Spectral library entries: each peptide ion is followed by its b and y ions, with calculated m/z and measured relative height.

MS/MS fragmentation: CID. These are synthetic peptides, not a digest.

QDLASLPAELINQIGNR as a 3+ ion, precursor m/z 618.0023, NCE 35
244.093   6 = b2
289.162   22 = y2
294.167   11 = y5²⁺
346.183   94 = y3
351.188   11 = y6²⁺
357.177   11 = b3
407.730   11 = y7²⁺
428.214   11 = b4
459.267   72 = y4
464.272   11 = y8²⁺
515.246   17 = b5
528.793   11 = y9²⁺
587.326   44 = y5
628.330   44 = b6
669.380   6 = y12²⁺
701.369   100 = y6
712.896   17 = y13²⁺
748.415   11 = y14²⁺
796.420   22 = b8
804.957   11 = y15²⁺
814.453   33 = y7
862.471   11 = y16²⁺
925.463   33 = b9
927.537   11 = y8
1038.547   33 = b10
1151.631   11 = b11

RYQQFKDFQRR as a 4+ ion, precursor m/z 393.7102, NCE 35
175.119   6 = y1
224.619   3 = b3²⁺
288.648   1 = b4²⁺
303.677   100 = y4²⁺
320.172   11 = b2
331.220   3 = y2
332.851   4 = y7³⁺
361.191   17 = y5²⁺
362.182   6 = b5²⁺
371.854   3 = b8³⁺
375.537   5 = y8³⁺
418.223   1 = y9³⁺
425.238   26 = y6²⁺
426.230   2 = b6²⁺
448.230   13 = b3
459.279   1 = y3
466.574   13 = b10³⁺
472.577   12 = y10³⁺
483.743   50 = b7²⁺
498.772   34 = y7²⁺
562.802   5 = y8²⁺
576.289   9 = b4
606.347   1 = y4
626.831   2 = y9²⁺
708.363   2 = y10²⁺
723.357   5 = b5

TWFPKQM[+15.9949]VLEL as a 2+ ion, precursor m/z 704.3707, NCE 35
261.145   8 = y2
288.134   46 = b2
374.229   4 = y3
435.203   34 = b3
468.226   2 = b7²⁺
473.297   2 = y4
487.273   2 = y8²⁺
517.760   8 = b8²⁺
532.255   2 = b4
560.807   58 = y9²⁺
574.302   17 = b9²⁺
620.332   4 = y5
638.823   100 = b10²⁺
653.847   3 = y10²⁺
660.350   5 = b5
748.391   2 = y6
788.409   3 = b6
876.486   2 = y7
935.444   5 = b7
973.539   75 = y8
1034.513   16 = b8
1120.607   47 = y9
1147.597   33 = b9

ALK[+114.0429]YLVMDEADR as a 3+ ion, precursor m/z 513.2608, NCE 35
175.119   12 = y1
185.128   11 = b2
245.616   4 = y4²⁺
290.146   9 = y2
295.668   2 = b4²⁺
303.130   11 = y5²⁺
352.211   10 = b5²⁺
361.183   30 = y3
368.650   87 = y6²⁺
401.745   66 = b6²⁺
418.184   32 = y7²⁺
427.266   16 = b3
467.265   62 = b7²⁺
474.726   15 = y8²⁺
490.226   35 = y4
524.778   8 = b8²⁺
556.258   9 = y9²⁺
589.300   23 = b9²⁺
590.330   13 = b4
605.253   100 = y5
624.818   10 = b10²⁺
677.327   90 = y10²⁺
682.332   10 = b11²⁺
703.414   41 = b5
733.869   2 = y11²⁺
736.293   75 = y6
802.482   67 = b6
835.361   8 = y7
933.523   8 = b7

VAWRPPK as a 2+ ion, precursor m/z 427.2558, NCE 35
147.113   2 = y1
171.113   23 = b2
244.166   3 = y2
249.163   2 = y4²⁺
305.677   9 = b5²⁺
341.218   21 = y3
342.203   39 = y5²⁺
354.203   7 = b6²⁺
357.192   4 = b3
377.722   32 = y6²⁺
497.319   18 = y4
513.293   20 = b4
610.346   2 = b5
683.399   100 = y5
707.399   2 = b6
754.436   21 = y6

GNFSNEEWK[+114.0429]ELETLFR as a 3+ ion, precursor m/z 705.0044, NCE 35
319.140   7 = b3
322.187   30 = y2
389.727   6 = y6²⁺
406.172   3 = b4
435.271   27 = y3
454.248   1 = y7²⁺
520.215   3 = b5
536.319   60 = y4
575.317   31 = y8²⁺
603.762   17 = b9²⁺
649.258   13 = b6
665.362   87 = y5
668.356   50 = y9²⁺
724.826   27 = b11²⁺
732.878   9 = y10²⁺
778.300   33 = b7
789.347   32 = b12²⁺
797.399   15 = y11²⁺
839.871   11 = b13²⁺
854.420   26 = y12²⁺
896.413   19 = b14²⁺
897.936   100 = y13²⁺
907.488   25 = y7
964.380   9 = b8
969.947   5 = b15²⁺
971.471   41 = y14²⁺
1149.626   1 = y8
1206.517   3 = b9
1335.706   2 = y9

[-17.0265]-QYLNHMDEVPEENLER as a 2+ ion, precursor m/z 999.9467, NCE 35
417.246   1 = y3
502.230   1 = b4
531.289   5 = y4
639.289   19 = b5
660.331   4 = y5
749.336   9 = y12²⁺
770.329   10 = b6
789.374   3 = y6
806.357   6 = y13²⁺
848.370   1 = b14²⁺
862.899   1 = y14²⁺
885.356   17 = b7
886.427   100 = y7
944.431   6 = y15²⁺
985.495   15 = y8
1014.399   21 = b8
1113.467   45 = b9
1114.537   28 = y9
1229.564   25 = y10
1339.562   2 = b11
1360.605   19 = y11
1468.605   2 = b12
1497.664   5 = y12
1824.775   2 = b15